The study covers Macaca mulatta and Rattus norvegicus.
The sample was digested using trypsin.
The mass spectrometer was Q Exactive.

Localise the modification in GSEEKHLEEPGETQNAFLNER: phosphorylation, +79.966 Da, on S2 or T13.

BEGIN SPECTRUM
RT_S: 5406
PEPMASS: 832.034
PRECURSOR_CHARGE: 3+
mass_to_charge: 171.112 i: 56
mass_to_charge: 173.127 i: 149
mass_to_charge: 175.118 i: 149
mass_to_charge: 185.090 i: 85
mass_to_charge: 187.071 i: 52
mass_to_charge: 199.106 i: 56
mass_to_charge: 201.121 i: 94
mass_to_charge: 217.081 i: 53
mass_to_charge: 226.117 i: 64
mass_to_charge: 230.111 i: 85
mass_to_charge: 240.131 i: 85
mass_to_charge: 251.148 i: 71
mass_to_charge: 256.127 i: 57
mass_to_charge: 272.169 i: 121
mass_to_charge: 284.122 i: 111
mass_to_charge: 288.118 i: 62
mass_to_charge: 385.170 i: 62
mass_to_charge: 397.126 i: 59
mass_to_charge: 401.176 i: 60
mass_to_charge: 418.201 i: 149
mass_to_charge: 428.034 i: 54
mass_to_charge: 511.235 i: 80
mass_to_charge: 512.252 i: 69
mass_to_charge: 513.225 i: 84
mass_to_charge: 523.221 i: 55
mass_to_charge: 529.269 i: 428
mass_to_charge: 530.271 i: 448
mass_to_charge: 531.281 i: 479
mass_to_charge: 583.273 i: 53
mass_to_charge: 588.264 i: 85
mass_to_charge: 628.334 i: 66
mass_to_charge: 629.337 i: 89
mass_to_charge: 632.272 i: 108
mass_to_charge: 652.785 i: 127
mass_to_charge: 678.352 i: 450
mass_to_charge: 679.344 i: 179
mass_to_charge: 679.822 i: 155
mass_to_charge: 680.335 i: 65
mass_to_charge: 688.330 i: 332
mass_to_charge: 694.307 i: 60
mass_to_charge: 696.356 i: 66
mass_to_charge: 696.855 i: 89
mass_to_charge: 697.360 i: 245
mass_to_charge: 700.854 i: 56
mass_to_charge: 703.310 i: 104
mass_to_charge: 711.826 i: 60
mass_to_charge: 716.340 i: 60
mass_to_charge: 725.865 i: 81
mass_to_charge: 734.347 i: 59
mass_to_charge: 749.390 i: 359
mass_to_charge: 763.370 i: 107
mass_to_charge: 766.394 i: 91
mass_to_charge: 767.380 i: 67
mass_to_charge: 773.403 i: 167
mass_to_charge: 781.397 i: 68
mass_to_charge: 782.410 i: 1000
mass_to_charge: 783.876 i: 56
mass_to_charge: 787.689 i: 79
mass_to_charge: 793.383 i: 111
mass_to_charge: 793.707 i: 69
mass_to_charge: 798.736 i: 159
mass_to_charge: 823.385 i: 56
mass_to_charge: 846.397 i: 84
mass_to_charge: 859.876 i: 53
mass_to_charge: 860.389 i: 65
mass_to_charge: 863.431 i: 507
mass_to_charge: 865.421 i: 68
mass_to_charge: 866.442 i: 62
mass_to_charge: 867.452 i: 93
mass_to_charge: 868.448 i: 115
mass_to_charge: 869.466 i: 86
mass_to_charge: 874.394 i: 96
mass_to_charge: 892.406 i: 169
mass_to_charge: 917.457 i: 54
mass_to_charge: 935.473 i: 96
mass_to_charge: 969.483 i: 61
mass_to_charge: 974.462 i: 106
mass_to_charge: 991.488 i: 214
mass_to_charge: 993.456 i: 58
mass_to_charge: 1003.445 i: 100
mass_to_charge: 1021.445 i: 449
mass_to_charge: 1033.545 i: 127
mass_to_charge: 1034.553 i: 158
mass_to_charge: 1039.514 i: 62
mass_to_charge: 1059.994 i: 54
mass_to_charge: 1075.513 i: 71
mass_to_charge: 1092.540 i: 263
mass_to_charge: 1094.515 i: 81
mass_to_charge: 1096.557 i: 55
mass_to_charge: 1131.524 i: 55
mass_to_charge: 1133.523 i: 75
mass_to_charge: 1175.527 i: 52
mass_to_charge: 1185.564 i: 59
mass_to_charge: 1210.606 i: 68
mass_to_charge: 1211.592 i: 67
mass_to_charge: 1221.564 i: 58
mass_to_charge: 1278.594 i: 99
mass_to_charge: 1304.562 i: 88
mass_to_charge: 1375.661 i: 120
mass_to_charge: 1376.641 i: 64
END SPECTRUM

Looking at y12 2+ at 688.330, y9 at 1092.540 and y12 at 1375.661, the match is with S2, not with T13. The position is S2, as in GS[Phospho]EEKHLEEPGETQNAFLNER.

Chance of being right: 0.99
Labelled peaks: 175.118 y1, 187.071 int. GE, 230.111 int. TQ, 251.148 int. HL, 284.122 int. EPG, 288.118 int. GET, 385.170 int. PGET, 401.176 y3-NH3, 418.201 y3, 511.235 b9-H3PO4 2+, 513.225 b5-H3PO4, 531.281 y4, 588.264 b11-H3PO4 2+, 652.785 b12-H3PO4 2+, 678.352 y5, 679.822 y12-NH3 2+, 688.330 y12 2+, 703.310 b13-H3PO4 2+, 749.390 y6, 763.370 b7-H3PO4, 846.397 y7-NH3, 859.876 b16-H3PO4 2+, 863.431 y7, 892.406 b8-H3PO4, 974.462 y8-NH3, 991.488 y8, 1021.445 b9-H3PO4, 1075.513 y9-NH3, 1092.540 y9, 1175.527 b11-H3PO4, 1221.564 y10, 1278.594 y11, 1304.562 b12-H3PO4, 1375.661 y12